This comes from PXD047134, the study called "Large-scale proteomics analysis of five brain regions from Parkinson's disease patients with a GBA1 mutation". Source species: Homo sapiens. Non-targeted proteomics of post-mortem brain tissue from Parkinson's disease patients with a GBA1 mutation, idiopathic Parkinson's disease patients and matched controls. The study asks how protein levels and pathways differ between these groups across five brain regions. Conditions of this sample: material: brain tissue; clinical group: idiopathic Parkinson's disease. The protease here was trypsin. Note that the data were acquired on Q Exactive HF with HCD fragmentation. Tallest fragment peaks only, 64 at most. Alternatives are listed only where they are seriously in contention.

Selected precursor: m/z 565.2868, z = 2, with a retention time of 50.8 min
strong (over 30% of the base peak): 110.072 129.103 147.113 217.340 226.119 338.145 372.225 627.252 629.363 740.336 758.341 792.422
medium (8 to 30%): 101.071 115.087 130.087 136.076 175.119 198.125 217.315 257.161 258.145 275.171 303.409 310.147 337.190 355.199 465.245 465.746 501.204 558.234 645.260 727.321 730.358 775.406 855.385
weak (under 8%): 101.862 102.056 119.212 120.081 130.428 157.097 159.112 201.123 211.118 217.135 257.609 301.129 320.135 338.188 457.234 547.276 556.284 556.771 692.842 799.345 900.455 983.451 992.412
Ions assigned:
- 101.071: immonium Q
- 129.103: y1-H2O
- 130.087: y1-NH3
- 147.113: y1
- 257.161: y2-H2O
- 258.145: y2-NH3
- 275.171: y2
- 355.199: y3-NH3
- 372.225: y3
- 457.234: b5
- 556.284: prec-H2O 2+
- 556.771: prec-NH3 2+
- 730.358: y6
- 740.336: b7-H2O
- 758.341: b7
- 855.385: b8
- 983.451: b9
Top hit: ANLTGWDPQK, almost certain
Molecular formula: C50H76N14O16
Calculated mass: 1128.5564 Da
Error: +2.4 ppm
Matched intensity: 36%
Cleavages seen: 5 of 9
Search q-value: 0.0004
Protein: Tyrosine-protein kinase receptor TYRO3 (TYRO3, Q06418)
Organism: Homo sapiens
Measured neutral mass: 1128.559 Da
Stretches of unproven order: A1-T4, W6-D7